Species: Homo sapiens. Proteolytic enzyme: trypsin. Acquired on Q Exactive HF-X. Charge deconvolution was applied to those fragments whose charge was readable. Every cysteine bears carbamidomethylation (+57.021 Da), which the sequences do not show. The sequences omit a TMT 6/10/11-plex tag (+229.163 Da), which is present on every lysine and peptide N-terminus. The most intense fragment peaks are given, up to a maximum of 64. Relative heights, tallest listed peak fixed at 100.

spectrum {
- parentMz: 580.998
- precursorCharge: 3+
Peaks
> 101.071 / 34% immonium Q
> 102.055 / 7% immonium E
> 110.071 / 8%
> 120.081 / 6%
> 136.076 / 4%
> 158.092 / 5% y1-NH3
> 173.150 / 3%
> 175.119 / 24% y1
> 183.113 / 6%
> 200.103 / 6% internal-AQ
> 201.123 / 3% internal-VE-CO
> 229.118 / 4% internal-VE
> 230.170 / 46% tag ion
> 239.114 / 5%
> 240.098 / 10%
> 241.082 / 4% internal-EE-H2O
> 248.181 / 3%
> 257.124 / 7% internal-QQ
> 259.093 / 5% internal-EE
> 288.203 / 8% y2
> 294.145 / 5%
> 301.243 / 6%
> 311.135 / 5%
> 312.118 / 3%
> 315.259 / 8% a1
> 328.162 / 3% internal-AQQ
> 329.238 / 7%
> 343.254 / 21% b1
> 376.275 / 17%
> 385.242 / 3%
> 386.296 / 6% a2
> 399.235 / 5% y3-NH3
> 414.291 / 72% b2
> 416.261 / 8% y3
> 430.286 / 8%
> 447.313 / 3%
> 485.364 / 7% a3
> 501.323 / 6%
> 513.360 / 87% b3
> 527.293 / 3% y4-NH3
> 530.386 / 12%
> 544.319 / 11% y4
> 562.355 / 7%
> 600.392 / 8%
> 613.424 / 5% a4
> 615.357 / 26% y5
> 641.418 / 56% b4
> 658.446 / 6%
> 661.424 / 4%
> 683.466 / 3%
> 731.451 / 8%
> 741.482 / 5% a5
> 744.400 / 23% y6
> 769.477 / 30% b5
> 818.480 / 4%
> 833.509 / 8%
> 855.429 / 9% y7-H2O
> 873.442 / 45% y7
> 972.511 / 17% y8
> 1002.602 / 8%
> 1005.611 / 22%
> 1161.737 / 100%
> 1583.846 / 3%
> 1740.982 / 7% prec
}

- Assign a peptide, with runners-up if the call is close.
  LAVQQVEEAQQLR
Confidence in the match: 99%
Competing matches: nothing close